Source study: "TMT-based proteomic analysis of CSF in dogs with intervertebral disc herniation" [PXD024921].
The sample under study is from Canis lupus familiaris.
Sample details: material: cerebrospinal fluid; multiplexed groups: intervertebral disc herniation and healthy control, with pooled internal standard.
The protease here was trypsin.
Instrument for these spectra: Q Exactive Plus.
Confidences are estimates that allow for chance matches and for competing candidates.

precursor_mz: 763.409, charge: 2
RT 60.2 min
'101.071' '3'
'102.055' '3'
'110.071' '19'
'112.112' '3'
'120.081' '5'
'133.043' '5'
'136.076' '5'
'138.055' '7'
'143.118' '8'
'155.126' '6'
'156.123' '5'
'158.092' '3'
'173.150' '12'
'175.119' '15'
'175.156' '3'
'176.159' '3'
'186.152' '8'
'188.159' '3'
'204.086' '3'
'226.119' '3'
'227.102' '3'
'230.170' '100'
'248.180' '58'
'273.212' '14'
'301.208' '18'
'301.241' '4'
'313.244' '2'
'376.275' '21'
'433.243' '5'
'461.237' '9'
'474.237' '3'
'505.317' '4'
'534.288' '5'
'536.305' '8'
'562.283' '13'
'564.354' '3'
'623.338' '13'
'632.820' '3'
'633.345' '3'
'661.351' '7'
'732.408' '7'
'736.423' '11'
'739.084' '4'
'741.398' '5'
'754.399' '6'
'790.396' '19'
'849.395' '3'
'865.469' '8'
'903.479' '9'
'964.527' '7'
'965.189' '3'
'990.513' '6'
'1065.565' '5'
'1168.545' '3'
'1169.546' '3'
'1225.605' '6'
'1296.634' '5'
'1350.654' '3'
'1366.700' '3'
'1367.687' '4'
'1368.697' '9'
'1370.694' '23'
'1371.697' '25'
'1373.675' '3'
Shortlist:
#1 [+229.1629]-AC[+57.0215]TVELSC[+57.0215]K[+229.1629] | 0.99
Mods: a TMT 6/10/11-plex tag on the N-terminus, carbamidomethylation on C2, carbamidomethylation on C8 and a TMT 6/10/11-plex tag on K9
Formula: C58[13C]8H114N14[15N]2O20S2
Backbone bonds with an ion: 8 of 8
Observed mass: 1524.803 Da
Ion assignments: 102.055 (imm. E) | 133.043 (imm. C(cam)) | 230.170 (cleaved tag) | 273.212 (a1+) | 301.208 (b1+) | 376.275 (y1+) | 433.243 (y5++) | 461.237 (b2+) | 534.288 (a3+) | 536.305 (y2+) | 562.283 (b3+) | 623.338 (y3+) | 661.351 (b4+) | 736.423 (y4+) | 754.399 (p-H2O++) | 790.396 (b5+) | 865.469 (y5+) | 903.479 (b6+) | 964.527 (y6+) | 990.513 (b7+) | 1065.565 (y7+) | 1225.605 (y8+)